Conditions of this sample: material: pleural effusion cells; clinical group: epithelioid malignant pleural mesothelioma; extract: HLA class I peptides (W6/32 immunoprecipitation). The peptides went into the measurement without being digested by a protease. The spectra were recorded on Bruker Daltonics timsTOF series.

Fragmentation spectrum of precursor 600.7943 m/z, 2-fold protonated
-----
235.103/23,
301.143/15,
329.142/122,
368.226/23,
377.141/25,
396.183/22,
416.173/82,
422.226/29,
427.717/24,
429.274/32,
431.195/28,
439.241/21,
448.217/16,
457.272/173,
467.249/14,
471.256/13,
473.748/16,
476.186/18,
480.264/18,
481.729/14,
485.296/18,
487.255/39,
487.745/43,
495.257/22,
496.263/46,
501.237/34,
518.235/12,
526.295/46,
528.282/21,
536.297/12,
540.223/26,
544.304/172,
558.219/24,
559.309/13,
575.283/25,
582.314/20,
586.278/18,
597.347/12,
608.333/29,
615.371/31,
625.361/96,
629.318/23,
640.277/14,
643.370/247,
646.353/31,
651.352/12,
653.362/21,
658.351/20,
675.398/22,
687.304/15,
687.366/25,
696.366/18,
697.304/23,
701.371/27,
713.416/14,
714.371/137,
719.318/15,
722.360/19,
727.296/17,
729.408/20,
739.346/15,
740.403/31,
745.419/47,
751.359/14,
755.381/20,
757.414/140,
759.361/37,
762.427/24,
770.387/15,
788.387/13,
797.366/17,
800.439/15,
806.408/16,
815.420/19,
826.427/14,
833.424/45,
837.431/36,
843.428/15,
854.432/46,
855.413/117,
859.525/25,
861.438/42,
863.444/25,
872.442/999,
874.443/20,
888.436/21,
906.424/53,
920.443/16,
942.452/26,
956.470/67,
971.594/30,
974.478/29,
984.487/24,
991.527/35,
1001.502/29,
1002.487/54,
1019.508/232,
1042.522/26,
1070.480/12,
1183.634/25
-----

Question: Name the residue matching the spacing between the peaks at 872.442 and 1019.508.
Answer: Measured gap 147.066 versus residue mass 147.068: a match to phenylalanine (F).

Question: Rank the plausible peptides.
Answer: GTKGLSVNDFY 0.99

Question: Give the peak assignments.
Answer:
y2 329.142
y4 558.219
y9 1042.522
b5 457.272
b6 544.304
b7 643.370
b8 757.414
b9 872.442
b10 1019.508
y6-NH3 727.296
b6-H2O 526.295
b7-H2O 625.361
b9-H2O 854.432
b9-NH3 855.413
b9-H2O(2+) 427.717
b10-H2O 1001.502
b10-NH3 1002.487
a5 429.274
a7 615.371
int(SVN) 301.143
int(NDF) 377.141
int(SVND) 416.173

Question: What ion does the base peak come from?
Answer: m/z 872.442 corresponds to b9, i.e. the first 9 residues (GTKGLSVND), charge 1+.

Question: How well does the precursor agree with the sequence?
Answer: That is an error of -6.8 ppm, since the calculated m/z is 600.7984.

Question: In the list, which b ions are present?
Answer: b5, b6, b7, b8, b9 and b10.